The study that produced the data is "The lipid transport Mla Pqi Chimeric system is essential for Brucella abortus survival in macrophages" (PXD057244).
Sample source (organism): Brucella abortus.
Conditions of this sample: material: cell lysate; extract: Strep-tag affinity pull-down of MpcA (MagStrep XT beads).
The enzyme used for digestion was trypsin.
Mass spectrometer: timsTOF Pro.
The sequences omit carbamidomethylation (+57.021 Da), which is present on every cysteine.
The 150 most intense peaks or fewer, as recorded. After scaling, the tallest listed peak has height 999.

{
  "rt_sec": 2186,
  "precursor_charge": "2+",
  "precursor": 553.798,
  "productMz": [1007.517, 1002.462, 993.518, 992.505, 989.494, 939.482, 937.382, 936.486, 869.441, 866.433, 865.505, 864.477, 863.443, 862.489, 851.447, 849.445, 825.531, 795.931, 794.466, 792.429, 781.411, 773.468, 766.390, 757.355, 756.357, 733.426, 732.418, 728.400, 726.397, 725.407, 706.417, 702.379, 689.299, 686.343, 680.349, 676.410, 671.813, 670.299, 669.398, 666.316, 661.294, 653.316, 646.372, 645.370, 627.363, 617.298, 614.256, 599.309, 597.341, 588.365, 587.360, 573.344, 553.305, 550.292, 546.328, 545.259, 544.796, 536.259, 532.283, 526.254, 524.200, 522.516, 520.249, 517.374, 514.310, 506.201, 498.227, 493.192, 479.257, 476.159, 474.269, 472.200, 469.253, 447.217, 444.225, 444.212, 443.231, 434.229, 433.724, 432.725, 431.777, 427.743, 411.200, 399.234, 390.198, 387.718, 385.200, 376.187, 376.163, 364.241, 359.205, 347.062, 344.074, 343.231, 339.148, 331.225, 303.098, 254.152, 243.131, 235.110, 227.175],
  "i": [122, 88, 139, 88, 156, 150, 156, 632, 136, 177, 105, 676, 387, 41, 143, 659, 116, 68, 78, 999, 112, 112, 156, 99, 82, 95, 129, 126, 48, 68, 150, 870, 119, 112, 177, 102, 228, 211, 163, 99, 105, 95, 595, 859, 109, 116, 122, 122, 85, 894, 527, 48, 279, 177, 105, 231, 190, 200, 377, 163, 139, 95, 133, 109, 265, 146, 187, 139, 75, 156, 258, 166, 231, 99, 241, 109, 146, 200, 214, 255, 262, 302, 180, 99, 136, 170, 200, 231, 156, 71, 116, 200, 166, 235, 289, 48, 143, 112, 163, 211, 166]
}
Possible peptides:
1. VASFDIGEIR, secure, 99%
Modifications: none | Calculated monoisotopic mass: 1105.5768 Da | Explained intensity: 18% | Bonds covered: 6 of 9 | Source protein: Transcriptional regulator, GntR family (BruAb1_1703, Q57BG2) | Position in protein: 79-88
Peak annotations: 399.234 y3-H2O+ | 474.269 y4+ | 520.249 b5+ | 544.796 precursor-H2O++ | 587.360 y5+ | 702.379 y6+ | 849.445 y7+ | 936.486 y8+ | 989.494 y9-H2O+ | 1007.517 y9+